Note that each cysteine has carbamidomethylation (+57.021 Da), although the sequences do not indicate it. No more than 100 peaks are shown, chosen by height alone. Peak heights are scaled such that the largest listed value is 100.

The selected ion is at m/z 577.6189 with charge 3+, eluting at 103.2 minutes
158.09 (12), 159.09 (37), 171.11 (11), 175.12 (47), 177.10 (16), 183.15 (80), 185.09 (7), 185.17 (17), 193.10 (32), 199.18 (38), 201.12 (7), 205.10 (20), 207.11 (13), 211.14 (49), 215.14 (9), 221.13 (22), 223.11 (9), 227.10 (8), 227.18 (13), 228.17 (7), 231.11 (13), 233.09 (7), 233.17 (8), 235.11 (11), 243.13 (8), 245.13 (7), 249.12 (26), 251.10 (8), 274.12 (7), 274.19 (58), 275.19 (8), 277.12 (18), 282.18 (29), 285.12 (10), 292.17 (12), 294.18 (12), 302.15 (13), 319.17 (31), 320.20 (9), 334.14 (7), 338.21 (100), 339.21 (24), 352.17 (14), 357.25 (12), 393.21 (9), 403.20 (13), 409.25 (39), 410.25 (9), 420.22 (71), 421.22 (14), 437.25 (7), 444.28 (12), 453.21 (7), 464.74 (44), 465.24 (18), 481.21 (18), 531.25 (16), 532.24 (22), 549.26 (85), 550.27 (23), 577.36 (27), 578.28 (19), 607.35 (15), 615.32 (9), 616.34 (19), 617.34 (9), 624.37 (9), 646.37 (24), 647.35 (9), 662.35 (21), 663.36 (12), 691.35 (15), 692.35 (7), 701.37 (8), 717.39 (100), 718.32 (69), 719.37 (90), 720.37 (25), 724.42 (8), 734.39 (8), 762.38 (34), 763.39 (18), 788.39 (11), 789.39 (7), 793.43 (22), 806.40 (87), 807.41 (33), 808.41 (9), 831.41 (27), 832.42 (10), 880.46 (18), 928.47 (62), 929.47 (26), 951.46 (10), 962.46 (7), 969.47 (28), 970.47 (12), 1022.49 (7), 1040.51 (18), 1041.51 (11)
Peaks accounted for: 158.09 (y_1-NH3); 175.12 (y_1); 177.10 (a_2); 205.10 (b_2); 245.13 (y_2-NH3); 282.18 (internal PLA); 302.15 (y_3-NH3); 319.17 (y_3); 334.14 (internal GFE); 352.17 (b_3); 420.22 (y_4); 421.22 (y_4 isotope); 453.21 (a_4); 481.21 (b_4); 531.25 (y_5-H2O); 549.26 (y_5); 550.27 (y_5 isotope); 662.35 (y_6); 663.36 (a_6); 691.35 (b_6); 692.35 (b_6 isotope); 719.37 (y_7); 720.37 (y_7 isotope); 734.39 (a_7); 762.38 (b_7); 763.39 (b_7 isotope); 788.39 (y_8-H2O); 789.39 (y_8-H2O isotope); 806.40 (y_8); 807.41 (y_8 isotope); 808.41 (y_8 2nd isotope); 951.46 (y_9-H2O); 969.47 (y_9); 970.47 (y_9 isotope); 1022.49 (y_10-H2O); 1040.51 (y_10); 1041.51 (y_10 isotope)
Match: FGFEPLAYSGLETGSR
Conf.: 99%
Mods: none
Error: +2.1 ppm
Explained intensity: 39%
Cleavages seen: 12 of 15
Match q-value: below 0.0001
From protein: 4-hydroxyphenylpyruvate dioxygenase (A0A8R2G765)
Location: 40-55
Taxon: Bombyx mori
Observed mass: 1729.835 Da

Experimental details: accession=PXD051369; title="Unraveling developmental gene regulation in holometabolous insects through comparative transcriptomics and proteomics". This sample is of Bombyx mori origin. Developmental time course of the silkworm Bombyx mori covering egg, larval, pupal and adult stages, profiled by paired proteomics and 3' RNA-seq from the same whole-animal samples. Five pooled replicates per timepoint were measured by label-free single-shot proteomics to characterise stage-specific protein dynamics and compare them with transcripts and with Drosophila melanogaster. Recorded for this sample: material: whole animal; time: pupa, day 3 post-pupation; stage: pupa. The digest was prepared with trypsin. Mass spectrometer: Orbitrap Exploris 480. Fragmentation method: HCD.